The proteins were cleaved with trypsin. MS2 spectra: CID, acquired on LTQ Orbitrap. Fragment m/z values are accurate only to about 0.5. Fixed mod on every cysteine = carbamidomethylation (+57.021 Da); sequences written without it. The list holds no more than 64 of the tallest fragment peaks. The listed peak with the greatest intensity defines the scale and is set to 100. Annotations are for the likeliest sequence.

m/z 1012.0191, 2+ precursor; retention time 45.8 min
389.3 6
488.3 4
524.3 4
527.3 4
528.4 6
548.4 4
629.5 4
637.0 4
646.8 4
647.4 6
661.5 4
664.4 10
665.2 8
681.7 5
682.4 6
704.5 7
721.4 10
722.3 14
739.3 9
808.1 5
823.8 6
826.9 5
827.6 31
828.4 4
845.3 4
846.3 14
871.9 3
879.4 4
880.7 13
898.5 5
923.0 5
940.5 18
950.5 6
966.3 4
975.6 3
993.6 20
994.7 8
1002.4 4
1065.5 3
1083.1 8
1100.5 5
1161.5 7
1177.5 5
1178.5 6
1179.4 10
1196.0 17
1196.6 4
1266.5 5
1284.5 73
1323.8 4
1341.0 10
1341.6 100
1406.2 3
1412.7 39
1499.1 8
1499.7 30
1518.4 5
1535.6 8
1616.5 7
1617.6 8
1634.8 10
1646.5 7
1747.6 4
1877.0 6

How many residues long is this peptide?
18 residues.

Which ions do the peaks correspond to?
y3	389.3
y4	488.3
b4	524.3
b6-H2O	664.4
b6	682.4
b7-H2O	721.4
b7-NH3	722.3
b7	739.3
y15 2+	823.8
y7	827.6
y7 iso1	828.4
y16-H2O 2+	871.9
y16 2+	880.7
y8	940.5
b10-H2O	1065.5
y9	1100.5
b11-H2O	1178.5
b11-NH3	1179.4
y11-H2O	1266.5
y11	1284.5
y12	1341.6
y13	1412.7
y14	1499.7
b14	1535.6
b15	1634.8
b17	1877.0

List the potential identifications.
VYNFSAGPSCLPLEVLEK
How sure: 99%
Alternative assignments: none in contention

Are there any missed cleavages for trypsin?
No.